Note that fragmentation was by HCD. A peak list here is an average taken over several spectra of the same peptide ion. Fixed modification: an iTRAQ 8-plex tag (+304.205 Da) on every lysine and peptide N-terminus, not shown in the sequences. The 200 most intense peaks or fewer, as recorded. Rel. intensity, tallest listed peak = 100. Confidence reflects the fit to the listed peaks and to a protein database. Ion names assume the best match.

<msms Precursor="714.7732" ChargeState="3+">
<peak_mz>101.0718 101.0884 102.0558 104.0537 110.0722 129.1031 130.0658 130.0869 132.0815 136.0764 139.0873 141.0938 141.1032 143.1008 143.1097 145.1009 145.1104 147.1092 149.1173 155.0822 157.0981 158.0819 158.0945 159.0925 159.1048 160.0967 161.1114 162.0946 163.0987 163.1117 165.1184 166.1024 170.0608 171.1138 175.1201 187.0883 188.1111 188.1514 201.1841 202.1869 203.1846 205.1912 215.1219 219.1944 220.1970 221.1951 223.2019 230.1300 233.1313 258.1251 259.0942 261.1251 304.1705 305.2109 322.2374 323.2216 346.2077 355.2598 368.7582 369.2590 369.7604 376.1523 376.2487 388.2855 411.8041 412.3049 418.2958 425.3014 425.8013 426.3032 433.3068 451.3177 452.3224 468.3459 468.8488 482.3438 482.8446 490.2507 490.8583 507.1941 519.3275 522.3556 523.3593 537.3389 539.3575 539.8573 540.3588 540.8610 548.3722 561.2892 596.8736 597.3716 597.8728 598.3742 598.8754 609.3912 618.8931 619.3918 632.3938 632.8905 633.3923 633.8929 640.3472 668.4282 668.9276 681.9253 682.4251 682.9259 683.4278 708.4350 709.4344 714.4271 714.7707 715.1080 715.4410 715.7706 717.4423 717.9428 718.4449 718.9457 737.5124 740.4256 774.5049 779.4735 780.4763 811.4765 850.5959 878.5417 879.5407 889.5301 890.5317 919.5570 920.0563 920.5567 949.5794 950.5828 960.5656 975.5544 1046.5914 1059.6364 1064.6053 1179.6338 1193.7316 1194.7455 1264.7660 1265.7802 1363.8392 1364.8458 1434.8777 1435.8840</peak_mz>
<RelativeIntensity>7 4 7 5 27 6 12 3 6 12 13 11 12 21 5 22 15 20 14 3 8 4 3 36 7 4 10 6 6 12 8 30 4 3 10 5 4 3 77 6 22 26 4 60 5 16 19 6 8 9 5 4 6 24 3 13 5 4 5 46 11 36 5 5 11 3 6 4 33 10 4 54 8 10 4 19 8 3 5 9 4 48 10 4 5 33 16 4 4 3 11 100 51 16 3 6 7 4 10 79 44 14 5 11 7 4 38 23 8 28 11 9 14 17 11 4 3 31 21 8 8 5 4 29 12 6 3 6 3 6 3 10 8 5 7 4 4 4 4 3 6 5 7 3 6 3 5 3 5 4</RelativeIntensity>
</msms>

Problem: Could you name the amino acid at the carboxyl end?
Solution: It is lysine (K).

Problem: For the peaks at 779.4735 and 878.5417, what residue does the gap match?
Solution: Between the peaks lies a gap of 99.0682, matching valine (V), for which the residue mass is 99.0684.

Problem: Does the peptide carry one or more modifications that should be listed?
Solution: Modifications to report: none.

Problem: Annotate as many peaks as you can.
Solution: 451.32 y1, 522.36 y2, 708.44 y3, 779.47 y4, 878.54 y5, 949.58 y6, 1064.61 y7, 1179.63 y8, 737.51 b1, 369.26 b1^2, 850.60 b2, 425.80 b2^2, 482.34 b3^2, 539.86 b4^2, 1193.73 b5, 597.37 b5^2, 1264.77 b6, 632.89 b6^2, 1363.84 b7, 682.43 b7^2, 1434.88 b8, 717.94 b8^2, 433.31 y1-H2O, 346.21 y3-NH3^2, 1046.59 y7-H2O, 714.77 p^3, 171.11 int AV, 230.13 int AW-CO, 258.13 int AW, 159.09 imm(W), 305.21 intact tag, 160.10 imm(W) iso1, 369.76 b1^2 iso1, 426.30 b2^2 iso1, 452.32 y1 iso1, 482.84 b3^2 iso1, 523.36 y2 iso1, 540.36 b4^2 iso1, 540.86 b4^2 iso2, 597.87 b5^2 iso1, 598.37 b5^2 iso2, 598.88 b5^2 iso3, 633.39 b6^2 iso1, 633.89 b6^2 iso2, 682.93 b7^2 iso1, 683.43 b7^2 iso2, 709.43 y3 iso1, 715.11 p^3 iso1, 715.44 p^3 iso2, 715.77 p^3 iso3, 718.44 b8^2 iso1, 718.95 b8^2 iso2, 780.48 y4 iso1, 879.54 y5 iso1, 950.58 y6 iso1, 1194.75 b5 iso1, 1265.78 b6 iso1, 1364.85 b7 iso1, 1435.88 b8 iso1

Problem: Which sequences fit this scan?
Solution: {"KLIDDAVAWAK": 0.99}